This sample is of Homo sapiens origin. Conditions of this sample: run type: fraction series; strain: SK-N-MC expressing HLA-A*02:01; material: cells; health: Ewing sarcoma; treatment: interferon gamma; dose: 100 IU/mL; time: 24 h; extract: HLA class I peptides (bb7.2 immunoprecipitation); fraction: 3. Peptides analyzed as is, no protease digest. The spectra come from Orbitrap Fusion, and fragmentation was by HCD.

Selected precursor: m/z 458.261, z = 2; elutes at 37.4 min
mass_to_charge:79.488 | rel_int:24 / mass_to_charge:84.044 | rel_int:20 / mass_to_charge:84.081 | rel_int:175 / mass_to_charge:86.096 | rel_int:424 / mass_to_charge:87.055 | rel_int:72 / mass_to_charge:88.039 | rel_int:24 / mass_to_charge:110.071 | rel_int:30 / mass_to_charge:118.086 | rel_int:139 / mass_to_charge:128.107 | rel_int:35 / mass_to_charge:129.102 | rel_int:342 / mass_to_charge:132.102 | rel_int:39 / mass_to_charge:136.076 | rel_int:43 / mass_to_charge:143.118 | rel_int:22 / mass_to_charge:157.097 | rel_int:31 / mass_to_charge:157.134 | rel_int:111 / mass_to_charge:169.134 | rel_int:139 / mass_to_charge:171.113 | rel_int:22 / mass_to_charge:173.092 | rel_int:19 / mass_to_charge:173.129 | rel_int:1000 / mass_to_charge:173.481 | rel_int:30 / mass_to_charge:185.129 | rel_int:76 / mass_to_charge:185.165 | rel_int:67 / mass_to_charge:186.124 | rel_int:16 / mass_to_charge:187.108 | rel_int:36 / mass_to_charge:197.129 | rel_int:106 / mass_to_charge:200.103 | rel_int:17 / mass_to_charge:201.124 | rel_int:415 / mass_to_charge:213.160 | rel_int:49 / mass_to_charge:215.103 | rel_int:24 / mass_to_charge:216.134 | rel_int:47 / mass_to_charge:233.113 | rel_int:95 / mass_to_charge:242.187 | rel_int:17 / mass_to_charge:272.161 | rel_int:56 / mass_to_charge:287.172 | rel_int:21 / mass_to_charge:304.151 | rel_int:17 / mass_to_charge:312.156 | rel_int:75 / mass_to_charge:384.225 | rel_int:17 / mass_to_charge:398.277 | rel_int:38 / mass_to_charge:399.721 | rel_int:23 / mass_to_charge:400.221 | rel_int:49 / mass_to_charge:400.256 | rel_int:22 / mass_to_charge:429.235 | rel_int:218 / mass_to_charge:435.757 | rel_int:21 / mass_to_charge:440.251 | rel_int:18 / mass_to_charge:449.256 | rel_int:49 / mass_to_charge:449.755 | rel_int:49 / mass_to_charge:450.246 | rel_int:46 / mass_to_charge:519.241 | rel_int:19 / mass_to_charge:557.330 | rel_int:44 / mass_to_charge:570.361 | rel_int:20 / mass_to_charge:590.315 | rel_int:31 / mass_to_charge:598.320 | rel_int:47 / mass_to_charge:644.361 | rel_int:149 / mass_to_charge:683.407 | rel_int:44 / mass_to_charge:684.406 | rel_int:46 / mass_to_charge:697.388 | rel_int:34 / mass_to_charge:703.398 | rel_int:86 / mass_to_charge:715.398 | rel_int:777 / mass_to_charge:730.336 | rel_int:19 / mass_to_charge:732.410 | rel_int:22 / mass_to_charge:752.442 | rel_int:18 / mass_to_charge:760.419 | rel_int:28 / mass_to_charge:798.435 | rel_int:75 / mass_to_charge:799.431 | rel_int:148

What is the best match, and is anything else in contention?
SLASKPVDV
Confidence: 99%

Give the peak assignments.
[(118.086, "y1"), (233.113, "y2"), (429.235, "y4"), (557.330, "y5"), (644.361, "y6"), (715.398, "y7"), (201.124, "b2"), (272.161, "b3"), (683.407, "b7"), (798.435, "b8"), (399.721, "b8++"), (215.103, "y2-H2O"), (697.388, "y7-H2O"), (173.129, "a2"), (449.256, "precursor-H2O++"), (157.134, "LA-CO internal"), (169.134, "PV-CO internal"), (185.129, "LA internal"), (197.129, "PV internal"), (216.134, "SK internal"), (287.172, "ASK internal"), (312.156, "PVD internal"), (384.225, "ASKP internal"), (400.256, "LASK internal"), (440.251, "KPVD internal"), (84.081, "immonium K-NH3"), (86.096, "immonium L/I"), (88.039, "immonium D"), (449.755, "precursor-H2O++ M+1")]